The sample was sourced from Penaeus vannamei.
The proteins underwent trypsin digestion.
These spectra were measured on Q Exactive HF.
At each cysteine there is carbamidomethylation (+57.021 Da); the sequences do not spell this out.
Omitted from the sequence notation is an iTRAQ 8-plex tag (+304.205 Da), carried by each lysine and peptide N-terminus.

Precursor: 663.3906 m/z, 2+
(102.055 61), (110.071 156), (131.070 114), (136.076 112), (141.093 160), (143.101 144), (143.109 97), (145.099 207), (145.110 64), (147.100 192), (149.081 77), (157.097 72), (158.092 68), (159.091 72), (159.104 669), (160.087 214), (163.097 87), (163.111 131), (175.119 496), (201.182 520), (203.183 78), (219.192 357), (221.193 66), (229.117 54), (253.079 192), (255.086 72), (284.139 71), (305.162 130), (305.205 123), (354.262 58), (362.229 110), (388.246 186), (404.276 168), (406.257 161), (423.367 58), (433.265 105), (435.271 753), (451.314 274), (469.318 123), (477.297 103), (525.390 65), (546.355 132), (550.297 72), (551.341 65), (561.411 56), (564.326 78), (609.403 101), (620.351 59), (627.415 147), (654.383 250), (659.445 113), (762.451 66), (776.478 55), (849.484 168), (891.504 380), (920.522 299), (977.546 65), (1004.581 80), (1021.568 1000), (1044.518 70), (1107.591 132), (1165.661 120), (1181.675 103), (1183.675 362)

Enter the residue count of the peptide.
It has 9 residues.

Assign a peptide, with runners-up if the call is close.
TASVLDLFR - 99%

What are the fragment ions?
  435.271 y3+
  175.119 y1+
  891.504 b6+
  920.522 y8+
  654.383 precursor-H2O++
  849.484 y7+
  406.257 b1+
  305.162 y2-NH3+
  477.297 b2+
  1004.581 b7+
  564.326 b3+
  550.297 y4+
  158.092 y1-NH3+
  762.451 y6+
  776.478 b5+

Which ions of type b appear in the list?
b1, b2, b3, b5, b6 and b7.

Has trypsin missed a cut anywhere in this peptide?
None were missed.

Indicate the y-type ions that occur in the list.
y1, y3, y4, y6, y7 and y8.

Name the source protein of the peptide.
Putative organic cation transporter (C7M84_019895, A0A3R7PDI3), residues 356 to 364.